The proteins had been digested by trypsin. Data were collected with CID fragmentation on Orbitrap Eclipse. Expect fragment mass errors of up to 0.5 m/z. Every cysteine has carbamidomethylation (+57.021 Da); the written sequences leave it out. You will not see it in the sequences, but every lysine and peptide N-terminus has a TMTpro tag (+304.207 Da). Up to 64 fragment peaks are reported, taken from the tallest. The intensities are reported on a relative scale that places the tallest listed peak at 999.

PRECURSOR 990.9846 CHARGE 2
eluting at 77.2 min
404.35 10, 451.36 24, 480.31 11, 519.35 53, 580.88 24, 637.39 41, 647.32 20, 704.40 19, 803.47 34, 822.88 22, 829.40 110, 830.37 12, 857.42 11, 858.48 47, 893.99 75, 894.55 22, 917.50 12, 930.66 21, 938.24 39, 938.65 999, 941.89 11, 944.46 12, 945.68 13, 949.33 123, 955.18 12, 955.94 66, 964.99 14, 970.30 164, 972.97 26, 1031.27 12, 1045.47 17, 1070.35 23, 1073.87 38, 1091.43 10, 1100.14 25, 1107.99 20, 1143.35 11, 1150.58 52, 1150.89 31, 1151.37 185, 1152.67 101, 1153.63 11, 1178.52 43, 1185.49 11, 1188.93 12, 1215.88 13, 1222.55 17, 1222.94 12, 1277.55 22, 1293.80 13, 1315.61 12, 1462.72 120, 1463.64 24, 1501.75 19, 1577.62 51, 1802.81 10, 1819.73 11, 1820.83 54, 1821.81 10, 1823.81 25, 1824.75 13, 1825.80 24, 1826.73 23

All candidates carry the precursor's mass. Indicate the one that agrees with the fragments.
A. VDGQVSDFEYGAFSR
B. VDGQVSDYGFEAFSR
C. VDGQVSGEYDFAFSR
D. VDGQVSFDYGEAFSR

D fits best. b and y ion matches: 13 for A, 11 for B, 11 for C and 15 for D.

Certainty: 0.99
Assigned peaks:
y13: 1462.72
y7: 829.40
b8: 1152.67
b2: 519.35
y14: 1577.62
y10: 1178.52
b5: 803.47
y13 M+1: 1463.64
y10-H2O++: 580.88
y11: 1277.55
b11: 1501.75
b4: 704.40
y7 M+1: 830.37
b9: 1315.61
b8 M+1: 1153.63
y4: 480.31